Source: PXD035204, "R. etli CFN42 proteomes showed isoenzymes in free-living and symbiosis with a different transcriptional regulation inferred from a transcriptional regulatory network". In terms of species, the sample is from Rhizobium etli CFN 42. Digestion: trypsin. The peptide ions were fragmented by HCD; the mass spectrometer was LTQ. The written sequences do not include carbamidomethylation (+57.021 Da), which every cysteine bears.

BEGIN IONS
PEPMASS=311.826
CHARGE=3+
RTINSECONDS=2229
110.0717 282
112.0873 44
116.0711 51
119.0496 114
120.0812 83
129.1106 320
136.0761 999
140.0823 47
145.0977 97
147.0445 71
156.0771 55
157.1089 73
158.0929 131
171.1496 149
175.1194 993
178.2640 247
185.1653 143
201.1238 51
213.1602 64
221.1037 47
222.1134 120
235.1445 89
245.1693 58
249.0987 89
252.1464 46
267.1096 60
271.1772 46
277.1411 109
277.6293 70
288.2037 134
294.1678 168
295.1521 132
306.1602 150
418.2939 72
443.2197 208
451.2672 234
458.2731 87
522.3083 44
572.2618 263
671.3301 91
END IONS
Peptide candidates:
1) YVVEHMR (very strong, 99%)
Modifications: none
Chemical formula: C41H64N12O11S
Theoretical neutral mass: 932.4538 Da
Intensity explained: 58%
Bond coverage: 5 of 6
From protein: Phosphoglucosamine mutase (glmM, Q2K4M3)
Species: Rhizobium etli
Residues the ladder does not order: Y1-V2
Fragment matches: immonium H 110.07, immonium R-NH3 112.09, immonium Y 136.08, y1-H2O 157.11, y1-NH3 158.09, y1 175.12, y3²⁺ 222.11, a2 235.14, int(EH-H2O) 249.10, int(EH) 267.11, y4-H2O²⁺ 277.63, y2 306.16, y3 443.22, y4 572.26, y5 671.33